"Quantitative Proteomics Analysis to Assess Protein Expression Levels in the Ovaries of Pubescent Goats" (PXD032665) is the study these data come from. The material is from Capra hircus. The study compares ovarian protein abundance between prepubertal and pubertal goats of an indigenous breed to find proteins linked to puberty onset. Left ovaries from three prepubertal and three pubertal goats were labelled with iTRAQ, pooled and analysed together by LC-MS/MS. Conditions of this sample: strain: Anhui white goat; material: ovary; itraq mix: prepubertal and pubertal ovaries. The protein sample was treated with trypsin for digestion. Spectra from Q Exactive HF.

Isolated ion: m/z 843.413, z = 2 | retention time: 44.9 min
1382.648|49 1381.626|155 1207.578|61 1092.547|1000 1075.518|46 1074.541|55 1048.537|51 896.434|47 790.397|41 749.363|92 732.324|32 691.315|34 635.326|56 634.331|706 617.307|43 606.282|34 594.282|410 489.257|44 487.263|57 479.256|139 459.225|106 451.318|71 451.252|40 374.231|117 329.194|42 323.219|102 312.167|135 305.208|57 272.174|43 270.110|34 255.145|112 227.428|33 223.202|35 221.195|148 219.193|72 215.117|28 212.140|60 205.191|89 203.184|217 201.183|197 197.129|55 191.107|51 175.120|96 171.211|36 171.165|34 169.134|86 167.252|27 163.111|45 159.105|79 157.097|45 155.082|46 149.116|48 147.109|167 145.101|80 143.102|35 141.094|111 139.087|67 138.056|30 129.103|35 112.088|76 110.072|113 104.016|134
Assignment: (itraq8)-C(pam)DPVFDFGTGPR - 90%
PTMs: an iTRAQ 8-plex tag on the N-terminus and propionamide on C1
Monoisotopic mass: 1684.8186 Da
Share of listed intensity explained: 55%
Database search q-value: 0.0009
Observed mass: 1684.811 Da
Annotation: 1092.547 = y10; 634.331 = y6; 594.282 = b2; 479.256 = b1; 312.167 = y3-NH3; 255.145 = y2-NH3; 459.225 = int DPVF; 175.120 = y1; 749.363 = y7; 169.134 = int PV-CO; 112.088 = imm(R-NH3); 1207.578 = y11; 487.263 = y5; 1074.541 = y10-H2O; 197.129 = int PV; 896.434 = y8; 155.082 = int GP; 1075.518 = y10-NH3; 272.174 = y2; 617.307 = y6-NH3; 329.194 = y3; 790.397 = b4; 732.324 = y7-NH3